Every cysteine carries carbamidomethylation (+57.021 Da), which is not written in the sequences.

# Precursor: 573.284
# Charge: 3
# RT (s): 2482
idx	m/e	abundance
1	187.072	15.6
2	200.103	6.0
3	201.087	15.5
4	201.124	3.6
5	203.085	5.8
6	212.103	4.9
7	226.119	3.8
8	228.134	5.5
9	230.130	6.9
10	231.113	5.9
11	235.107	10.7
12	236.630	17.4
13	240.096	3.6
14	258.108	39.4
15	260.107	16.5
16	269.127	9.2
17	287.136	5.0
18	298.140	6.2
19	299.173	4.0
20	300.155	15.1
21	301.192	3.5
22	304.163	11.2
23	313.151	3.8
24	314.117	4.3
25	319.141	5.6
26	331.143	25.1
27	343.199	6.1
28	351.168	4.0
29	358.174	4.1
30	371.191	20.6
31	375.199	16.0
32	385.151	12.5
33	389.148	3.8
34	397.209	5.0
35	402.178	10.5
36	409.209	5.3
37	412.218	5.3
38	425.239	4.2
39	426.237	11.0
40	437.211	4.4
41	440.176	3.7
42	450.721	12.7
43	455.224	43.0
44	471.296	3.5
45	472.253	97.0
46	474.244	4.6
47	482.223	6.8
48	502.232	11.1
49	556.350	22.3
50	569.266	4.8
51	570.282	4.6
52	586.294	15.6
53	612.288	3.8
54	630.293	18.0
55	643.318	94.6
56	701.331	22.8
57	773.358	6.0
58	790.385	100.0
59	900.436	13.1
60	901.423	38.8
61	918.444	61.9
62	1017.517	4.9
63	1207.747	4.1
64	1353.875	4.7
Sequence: LGEAMQAVQFGNPAER
Estimated confidence: almost certain
Modifications: none | Formula: C73H116N22O24S | Cleavages seen: 12 of 15 | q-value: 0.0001 | Order not shown by the fragments: L1-E3, E15-R16
Fragment ions: 304.163 -> y2, 375.199 -> y3, 472.253 -> y4, 236.630 -> y4(2+), 586.294 -> y5, 643.318 -> y6, 790.385 -> y7, 918.444 -> y8, 1017.517 -> y9, 300.155 -> b3, 371.191 -> b4, 502.232 -> b5, 630.293 -> b6, 701.331 -> b7, 287.136 -> y2-NH3, 358.174 -> y3-NH3, 455.224 -> y4-NH3, 569.266 -> y5-NH3, 773.358 -> y7-NH3, 900.436 -> y8-H2O, 901.423 -> y8-NH3, 450.721 -> y8-H2O(2+), 612.288 -> b6-H2O, 343.199 -> a4, 187.072 -> internal GE, 200.103 -> internal QA, 201.087 -> internal EA, 203.085 -> internal AM, 212.103 -> internal NP, 228.134 -> internal VQ, 240.096 -> internal GEA-H2O, 258.108 -> internal GEA, 260.107 -> internal MQ, 269.127 -> internal GNP, 298.140 -> internal PAE, 299.173 -> internal QAV, 319.141 -> internal FGN, 331.143 -> internal AMQ, 389.148 -> internal GEAM, 402.178 -> internal AMQA

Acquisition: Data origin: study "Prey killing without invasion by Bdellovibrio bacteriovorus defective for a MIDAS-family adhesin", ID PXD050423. Conditions of this sample: organism: Escherichia coli prey with Bdellovibrio bacteriovorus predator; strain: B. bacteriovorus HD100 Δbd0875 on E. coli S17-1; material: empty bdelloplasts enriched by Percoll gradient; genotype: predator deletion of bd0875 (MIDAS adhesin). Protein digestion was performed with trypsin. Instrument = Q Exactive; fragmentation = HCD.